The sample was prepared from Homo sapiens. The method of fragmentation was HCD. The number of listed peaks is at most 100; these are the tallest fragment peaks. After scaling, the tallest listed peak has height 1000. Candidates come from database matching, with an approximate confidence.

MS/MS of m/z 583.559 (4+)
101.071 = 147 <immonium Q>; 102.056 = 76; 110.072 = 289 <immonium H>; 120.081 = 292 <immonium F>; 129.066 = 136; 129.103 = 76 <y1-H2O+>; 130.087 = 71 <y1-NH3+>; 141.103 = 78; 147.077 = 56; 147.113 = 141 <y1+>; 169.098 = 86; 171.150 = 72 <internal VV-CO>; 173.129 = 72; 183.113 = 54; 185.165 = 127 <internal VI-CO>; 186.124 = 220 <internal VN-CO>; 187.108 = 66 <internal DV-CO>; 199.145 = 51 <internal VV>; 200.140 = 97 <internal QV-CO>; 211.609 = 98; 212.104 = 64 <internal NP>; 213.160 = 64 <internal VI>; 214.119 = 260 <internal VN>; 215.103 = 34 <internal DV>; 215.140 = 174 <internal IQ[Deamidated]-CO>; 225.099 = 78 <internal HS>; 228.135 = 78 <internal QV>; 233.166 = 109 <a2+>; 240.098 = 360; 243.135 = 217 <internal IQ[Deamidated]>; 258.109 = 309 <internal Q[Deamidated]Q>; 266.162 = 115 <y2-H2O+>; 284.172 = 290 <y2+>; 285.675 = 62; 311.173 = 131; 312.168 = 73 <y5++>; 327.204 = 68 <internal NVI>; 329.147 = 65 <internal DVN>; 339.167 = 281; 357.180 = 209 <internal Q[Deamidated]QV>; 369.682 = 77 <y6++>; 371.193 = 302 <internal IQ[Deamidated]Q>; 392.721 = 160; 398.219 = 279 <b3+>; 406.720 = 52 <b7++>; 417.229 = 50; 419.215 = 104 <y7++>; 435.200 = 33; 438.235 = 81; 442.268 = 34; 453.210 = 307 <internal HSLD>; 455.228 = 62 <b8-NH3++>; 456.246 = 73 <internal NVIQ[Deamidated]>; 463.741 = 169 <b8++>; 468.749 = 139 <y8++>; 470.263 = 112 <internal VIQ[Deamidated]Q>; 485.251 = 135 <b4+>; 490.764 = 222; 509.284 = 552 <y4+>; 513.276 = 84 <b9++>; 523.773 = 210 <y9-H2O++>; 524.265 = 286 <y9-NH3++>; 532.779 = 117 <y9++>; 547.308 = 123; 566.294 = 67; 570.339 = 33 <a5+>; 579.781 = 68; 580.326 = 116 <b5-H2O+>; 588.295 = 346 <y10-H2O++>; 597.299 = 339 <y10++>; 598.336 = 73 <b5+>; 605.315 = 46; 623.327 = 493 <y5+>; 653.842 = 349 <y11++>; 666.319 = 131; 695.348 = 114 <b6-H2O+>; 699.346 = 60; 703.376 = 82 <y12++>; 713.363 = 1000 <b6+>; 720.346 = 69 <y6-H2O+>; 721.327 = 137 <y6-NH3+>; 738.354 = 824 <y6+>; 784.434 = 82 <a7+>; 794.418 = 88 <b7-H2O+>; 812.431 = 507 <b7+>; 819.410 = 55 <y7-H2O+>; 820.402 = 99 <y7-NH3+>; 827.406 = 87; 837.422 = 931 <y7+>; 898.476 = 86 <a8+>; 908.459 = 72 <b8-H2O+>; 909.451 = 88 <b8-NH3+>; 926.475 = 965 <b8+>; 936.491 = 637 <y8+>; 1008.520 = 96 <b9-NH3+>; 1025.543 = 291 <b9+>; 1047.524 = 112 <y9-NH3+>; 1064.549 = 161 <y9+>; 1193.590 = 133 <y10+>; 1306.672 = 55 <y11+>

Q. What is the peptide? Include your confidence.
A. FIHSLDVNVIQ[Deamidated]QVVDNPQHK
Certainty: 99%

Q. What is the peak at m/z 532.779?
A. At m/z 532.779 the ion is y9++, which denotes the last 9 residues (QVVDNPQHK), charge 2+.

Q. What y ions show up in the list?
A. y1, y2, y4, y5, y6, y7, y8, y9, y10, y11 and y12.

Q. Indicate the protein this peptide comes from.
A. BPI fold-containing family A member 2 (BPIFA2, Q96DR5), residues 223 to 242.